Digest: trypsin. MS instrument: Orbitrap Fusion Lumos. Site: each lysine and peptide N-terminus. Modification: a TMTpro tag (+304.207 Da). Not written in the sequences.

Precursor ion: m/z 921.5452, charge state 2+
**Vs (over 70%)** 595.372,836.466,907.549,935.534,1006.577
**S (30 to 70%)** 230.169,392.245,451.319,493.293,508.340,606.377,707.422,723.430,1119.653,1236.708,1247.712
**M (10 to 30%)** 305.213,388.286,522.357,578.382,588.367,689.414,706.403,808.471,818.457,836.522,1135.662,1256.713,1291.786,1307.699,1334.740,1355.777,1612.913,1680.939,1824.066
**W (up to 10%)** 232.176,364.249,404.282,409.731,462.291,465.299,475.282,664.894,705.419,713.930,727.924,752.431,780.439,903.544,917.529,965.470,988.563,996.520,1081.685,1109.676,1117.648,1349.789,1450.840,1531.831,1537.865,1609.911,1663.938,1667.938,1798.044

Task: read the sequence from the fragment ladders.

The neutral mass calculated from the precursor m/z 921.5452 and charge 2+ is 1841.076 Da.

From a start of water plus a proton (19.018), the y ions read from the C-terminal end:
y1 451.319: +432.301 = K(+304.21)
y2 508.340: +57.021 = G
y3 595.372: +87.032 = S
y4 723.430: +128.058 = Q
y6 907.549: +184.119 = perhaps A + L/I (order unknown)
y8 1135.662: +228.113 = perhaps D + L/I, or E + V, or M + P (order unknown)
y9 1236.708: +101.046 = T
y10 1349.789: +113.081 = L/I
y11 1450.840: +101.051 = T
Spacing between the final y ion and MH+: 391.24 = S with the terminal +304.21

b ladder, starting at 1.007 for a proton, read from the N-terminus:
b1 392.245: +391.238 = S with the terminal +304.21
b2 493.293: +101.048 = T
b3 606.377: +113.084 = L/I
b4 707.422: +101.045 = T
b5 836.466: +129.044 = E
b6 935.534: +99.068 = V
b7 1006.577: +71.043 = A
b8 1119.653: +113.076 = L/I
b9 1247.712: +128.059 = Q
b10 1334.740: +87.028 = S
Remainder from the last b ion to MH+ minus water: 489.33 = perhaps G + K(+304.21) (order unknown)

Calculated mass 1841.076 Da; matched peptide STITEVALQSGK. The steps do not tell L from I, so the letters chosen there are not shown by the ladders.

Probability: 99%
Identified fragments: y1 +K at 451.319; y2 +G at 508.340; y3 +S at 595.372; y4 +Q at 723.430; y6 +AL at 907.549; y8 +EV at 1135.662; y9 +T at 1236.708; y10 +I at 1349.789; y11 +T at 1450.840; b1 +S at 392.245; b2 +T at 493.293; b3 +I at 606.377; b4 +T at 707.422; b5 +E at 836.466; b6 +V at 935.534; b7 +A at 1006.577; b8 +L at 1119.653; b9 +Q at 1247.712; b10 +S at 1334.740; y4-H2O at 705.419; y4-NH3 at 706.403; y8-H2O at 1117.648; b2-H2O at 475.282; b3-H2O at 588.367; b4-H2O at 689.414; b5-H2O at 818.457; b6-H2O at 917.529; b7-H2O at 988.563; a1 at 364.249; a2 at 465.299; a3 at 578.382; a5 at 808.471; intact tag at 305.213